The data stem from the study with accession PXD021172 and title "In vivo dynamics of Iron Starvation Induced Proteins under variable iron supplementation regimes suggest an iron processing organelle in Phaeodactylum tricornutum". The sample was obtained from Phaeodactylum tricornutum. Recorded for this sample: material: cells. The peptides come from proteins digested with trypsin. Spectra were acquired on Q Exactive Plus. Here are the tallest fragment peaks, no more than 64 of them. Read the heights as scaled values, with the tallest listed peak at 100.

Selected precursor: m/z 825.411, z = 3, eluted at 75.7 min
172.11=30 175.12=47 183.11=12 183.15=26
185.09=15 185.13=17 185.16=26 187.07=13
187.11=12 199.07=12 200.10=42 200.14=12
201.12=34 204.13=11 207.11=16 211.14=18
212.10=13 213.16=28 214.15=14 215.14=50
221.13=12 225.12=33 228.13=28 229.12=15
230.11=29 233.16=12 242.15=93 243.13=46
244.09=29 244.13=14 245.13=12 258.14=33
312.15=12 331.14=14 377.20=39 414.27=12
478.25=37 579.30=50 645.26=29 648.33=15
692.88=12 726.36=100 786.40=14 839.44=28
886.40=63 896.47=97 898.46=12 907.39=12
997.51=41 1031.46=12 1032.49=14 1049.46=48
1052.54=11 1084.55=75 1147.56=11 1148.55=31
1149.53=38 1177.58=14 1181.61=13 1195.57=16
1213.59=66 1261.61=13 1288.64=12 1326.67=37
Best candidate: IQWGSAGADYVIESTGIFTTTEK
Estimated probability: 0.99
Could also be: none
Share of listed intensity explained: 64% | Species: Phaeodactylum tricornutum | Observed mass: 2473.211 Da
Ions assigned:
172.11=30(n/a) 175.12=47(n/a) 183.11=12(n/a) 183.15=26(n/a)
185.09=15(n/a) 185.13=17(n/a) 185.16=26(int. VI-CO) 187.07=13(int. AD)
187.11=12(n/a) 199.07=12(n/a) 200.10=42(int. AGA) 200.14=12(n/a)
201.12=34(n/a) 204.13=11(n/a) 207.11=16(n/a) 211.14=18(n/a)
212.10=13(n/a) 213.16=28(int. VI) 214.15=14(a2) 215.14=50(int. IE-CO)
221.13=12(n/a) 225.12=33(b2-NH3) 228.13=28(n/a) 229.12=15(n/a)
230.11=29(n/a) 233.16=12(n/a) 242.15=93(b2) 243.13=46(int. IE)
244.09=29(int. GAD) 244.13=14(n/a) 245.13=12(n/a) 258.14=33(y2-H2O)
312.15=12(n/a) 331.14=14(int. WGS) 377.20=39(y3) 414.27=12(n/a)
478.25=37(y4) 579.30=50(y5) 645.26=29(n/a) 648.33=15(n/a)
692.88=12(n/a) 726.36=100(y6) 786.40=14(y14-NH3++) 839.44=28(y7)
886.40=63(b9) 896.47=97(y8) 898.46=12(n/a) 907.39=12(n/a)
997.51=41(y9) 1031.46=12(b10-H2O) 1032.49=14(n/a) 1049.46=48(b10)
1052.54=11(n/a) 1084.55=75(y10) 1147.56=11(n/a) 1148.55=31(n/a)
1149.53=38(n/a) 1177.58=14(n/a) 1181.61=13(n/a) 1195.57=16(y11-H2O)
1213.59=66(y11) 1261.61=13(b12) 1288.64=12(n/a) 1326.67=37(y12)